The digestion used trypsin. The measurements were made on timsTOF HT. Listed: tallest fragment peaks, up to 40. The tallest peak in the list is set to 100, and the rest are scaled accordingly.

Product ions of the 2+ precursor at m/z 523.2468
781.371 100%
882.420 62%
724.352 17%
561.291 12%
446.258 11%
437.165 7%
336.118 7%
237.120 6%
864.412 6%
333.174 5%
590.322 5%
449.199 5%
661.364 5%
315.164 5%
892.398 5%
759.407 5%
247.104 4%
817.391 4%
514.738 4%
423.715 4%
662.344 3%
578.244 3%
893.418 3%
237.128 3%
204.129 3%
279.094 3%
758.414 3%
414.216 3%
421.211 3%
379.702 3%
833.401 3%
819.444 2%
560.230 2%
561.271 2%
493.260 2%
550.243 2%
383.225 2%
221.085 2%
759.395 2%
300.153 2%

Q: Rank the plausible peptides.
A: YTGYDLEGK
Posterior probability: 99%

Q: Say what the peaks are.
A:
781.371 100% y7
882.420 62% y8
724.352 17% y6
561.291 12% y5
446.258 11% y4
437.165 7% internal TGYD
336.118 7% internal GYD
237.120 6% a2
864.412 6% y8-H2O
333.174 5% y3
590.322 5% n/a
449.199 5% n/a
661.364 5% n/a
315.164 5% y3-H2O
892.398 5% n/a
759.407 5% n/a
247.104 4% b2-H2O
817.391 4% n/a
514.738 4% p-NH3++
423.715 4% n/a
662.344 3% n/a
578.244 3% n/a
893.418 3% n/a
237.128 3% n/a
204.129 3% n/a
279.094 3% n/a
758.414 3% n/a
414.216 3% n/a
421.211 3% n/a
379.702 3% n/a
833.401 3% n/a
819.444 2% n/a
560.230 2% n/a
561.271 2% n/a
493.260 2% n/a
550.243 2% n/a
383.225 2% n/a
221.085 2% n/a
759.395 2% n/a
300.153 2% internal LEG

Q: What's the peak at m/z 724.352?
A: The ion y6 accounts for m/z 724.352: the last 6 residues (YDLEGK), charge 1+.